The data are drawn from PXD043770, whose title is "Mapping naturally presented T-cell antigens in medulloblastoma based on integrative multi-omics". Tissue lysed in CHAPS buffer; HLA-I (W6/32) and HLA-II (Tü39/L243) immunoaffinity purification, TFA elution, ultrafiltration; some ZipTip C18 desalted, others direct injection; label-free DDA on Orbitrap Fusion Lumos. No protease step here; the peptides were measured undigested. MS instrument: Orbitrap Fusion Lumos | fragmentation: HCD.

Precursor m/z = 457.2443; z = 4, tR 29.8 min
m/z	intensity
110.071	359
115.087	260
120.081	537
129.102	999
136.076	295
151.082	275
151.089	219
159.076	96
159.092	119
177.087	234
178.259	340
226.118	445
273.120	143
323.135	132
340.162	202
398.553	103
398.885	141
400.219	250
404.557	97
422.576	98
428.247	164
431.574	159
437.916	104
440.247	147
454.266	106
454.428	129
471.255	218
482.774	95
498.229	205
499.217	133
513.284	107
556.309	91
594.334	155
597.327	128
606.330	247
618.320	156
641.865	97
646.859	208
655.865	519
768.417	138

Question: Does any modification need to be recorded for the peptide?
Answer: No, none to report.

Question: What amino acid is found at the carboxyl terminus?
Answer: G, glycine.

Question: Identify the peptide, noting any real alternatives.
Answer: KGDVAFVKHQTVPQNTG (99%)

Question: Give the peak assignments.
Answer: 177.087 is y2 +TG, 400.219 is b4, 471.255 is b5 +A, 618.320 is b6 +F, 606.330 is b11 2+, 404.557 is b11 3+, 655.865 is b12 2+ +V, 768.417 is b14 2+ +PQ, 159.076 is y2-H2O, 273.120 is y3-H2O, 498.229 is y5-H2O, 499.217 is y5-NH3, 482.774 is b9-H2O 2+, 597.327 is b11-H2O 2+, 646.859 is b12-H2O 2+, 226.118 is internal-PQ, 340.162 is internal-PQN, 110.071 is imm. H, 120.081 is imm. F

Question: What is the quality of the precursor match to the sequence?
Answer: With a calculated m/z of 457.2443, the error comes to -0.1 ppm.

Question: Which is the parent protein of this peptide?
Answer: Serotransferrin (TF, P02787), residues 546 to 562.